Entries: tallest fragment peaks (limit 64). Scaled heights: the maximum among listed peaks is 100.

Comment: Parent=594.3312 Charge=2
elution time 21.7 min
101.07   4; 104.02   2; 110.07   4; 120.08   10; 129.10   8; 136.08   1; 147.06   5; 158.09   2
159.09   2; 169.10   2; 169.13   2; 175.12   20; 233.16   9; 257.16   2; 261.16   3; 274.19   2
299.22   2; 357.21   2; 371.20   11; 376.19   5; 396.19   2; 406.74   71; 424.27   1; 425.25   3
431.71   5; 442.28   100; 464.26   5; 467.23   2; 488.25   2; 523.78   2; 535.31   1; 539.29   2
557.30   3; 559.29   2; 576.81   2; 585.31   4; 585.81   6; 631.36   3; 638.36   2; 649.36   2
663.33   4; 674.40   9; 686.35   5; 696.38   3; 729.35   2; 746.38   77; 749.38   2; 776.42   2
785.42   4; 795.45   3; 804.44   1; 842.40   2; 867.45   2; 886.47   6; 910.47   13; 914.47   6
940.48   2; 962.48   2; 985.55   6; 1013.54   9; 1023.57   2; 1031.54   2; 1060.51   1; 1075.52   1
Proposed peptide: FLDVRDPAVR (99%)
Error: +1.7 ppm
Bonds covered: 7 of 9
Protein's organism: Akkermansia muciniphila
Measured neutral mass: 1186.648 Da
Annotated peaks: {"imm. F": 120.08, "y1-NH3": 158.09, "internal-PA": 169.10, "y1": 175.12, "a2": 233.16, "y2-NH3": 257.16, "b2": 261.16, "y2": 274.19, "y6(2+)": 357.21, "internal-DVR": 371.20, "b3": 376.19, "y7(2+)": 406.74, "y4-NH3": 425.25, "y4": 442.28, "y8(2+)": 464.26, "y5-H2O": 539.29, "y5": 557.30, "b5": 631.36, "y6-NH3": 696.38, "b6-NH3": 729.35, "b6": 746.38, "y7-NH3": 795.45, "y8-NH3": 910.47, "b8": 914.47, "a9": 985.55, "b9": 1013.54, "y9-NH3": 1023.57}

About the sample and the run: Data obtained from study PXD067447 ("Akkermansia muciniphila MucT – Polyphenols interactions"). Sample from Akkermansia muciniphila ATCC BAA-835. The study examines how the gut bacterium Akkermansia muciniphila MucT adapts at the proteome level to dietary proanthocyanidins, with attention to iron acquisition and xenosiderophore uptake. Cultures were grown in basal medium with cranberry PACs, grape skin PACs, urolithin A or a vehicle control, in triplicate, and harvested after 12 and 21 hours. The sample: strain: MucT (ATCC BAA-835); material: cells; medium: basal medium; treatment: vehicle control; time: 21 h. The digesting enzyme was trypsin. Fragmentation was carried out by HCD, with Orbitrap Exploris 480 as the instrument.